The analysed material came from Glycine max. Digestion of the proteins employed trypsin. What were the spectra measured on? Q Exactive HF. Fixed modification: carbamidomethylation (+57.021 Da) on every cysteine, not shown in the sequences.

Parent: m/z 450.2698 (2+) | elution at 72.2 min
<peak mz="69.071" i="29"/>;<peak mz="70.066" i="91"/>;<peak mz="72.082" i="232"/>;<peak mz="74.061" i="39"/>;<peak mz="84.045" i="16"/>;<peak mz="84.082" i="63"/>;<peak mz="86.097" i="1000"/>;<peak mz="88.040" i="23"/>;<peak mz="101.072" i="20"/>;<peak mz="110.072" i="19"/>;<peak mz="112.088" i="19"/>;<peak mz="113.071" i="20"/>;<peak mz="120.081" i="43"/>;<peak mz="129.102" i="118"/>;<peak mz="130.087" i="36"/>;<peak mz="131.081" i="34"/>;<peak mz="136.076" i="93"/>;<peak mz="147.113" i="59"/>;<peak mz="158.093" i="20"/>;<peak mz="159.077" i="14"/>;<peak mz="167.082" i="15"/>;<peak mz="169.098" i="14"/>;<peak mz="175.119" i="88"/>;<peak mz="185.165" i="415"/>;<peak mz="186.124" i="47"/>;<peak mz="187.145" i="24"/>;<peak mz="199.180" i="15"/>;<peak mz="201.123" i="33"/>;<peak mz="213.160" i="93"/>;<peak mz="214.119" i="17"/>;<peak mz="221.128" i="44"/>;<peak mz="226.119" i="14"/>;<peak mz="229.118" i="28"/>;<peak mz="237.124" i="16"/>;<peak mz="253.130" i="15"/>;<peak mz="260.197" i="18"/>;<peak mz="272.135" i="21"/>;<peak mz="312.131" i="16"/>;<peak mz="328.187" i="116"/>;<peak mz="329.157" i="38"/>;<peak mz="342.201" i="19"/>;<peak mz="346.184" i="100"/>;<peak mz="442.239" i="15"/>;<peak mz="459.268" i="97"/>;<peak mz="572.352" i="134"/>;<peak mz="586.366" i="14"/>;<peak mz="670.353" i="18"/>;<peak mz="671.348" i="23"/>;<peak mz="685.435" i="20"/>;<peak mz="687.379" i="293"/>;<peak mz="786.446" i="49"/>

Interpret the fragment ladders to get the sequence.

Precursor at m/z 450.2698 and 2+, hence neutral mass 898.525 Da.

From the C-terminus, the y series, with water plus one proton (19.018) as its origin:
y1 175.119: +156.101 = R
y3 346.184: +171.065 = a gap consistent with G + N
y4 459.268: +113.084 = L/I
y5 572.352: +113.084 = L/I
y6 687.379: +115.027 = D
y7 786.446: +99.067 = V
The whole peptide (MH+) lies 113.09 above the last y ion, matching L/I

For the b series, read from the N-terminus and start from a proton (1.007):
b2 213.160: +212.153 = a gap consistent with L/I + V
b3 328.187: +115.027 = D

Reading, N- to C-terminus: LVDLL<171.065>R (unresolved stretches are given as masses). L = Leu or Ile.

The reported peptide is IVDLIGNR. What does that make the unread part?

171.065 Da is GN, whose residues add up to 171.064.
Whole peptide: calculated 898.524 Da, measured 898.525.

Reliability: high
Explained peaks: 175.119 y1 | 346.184 y3 | 459.268 y4 | 572.352 y5 | 687.379 y6 | 786.446 y7 | 213.160 b2 | 328.187 b3 | 158.093 y1-NH3 | 272.135 y2-NH3 | 329.157 y3-NH3 | 442.239 y4-NH3 | 670.353 y6-NH3 | 185.165 a2 | 201.123 int DL-CO | 229.118 int DL | 342.201 int DLI | 72.082 imm V | 86.097 imm L/I | 88.040 imm D | 112.088 imm R-NH3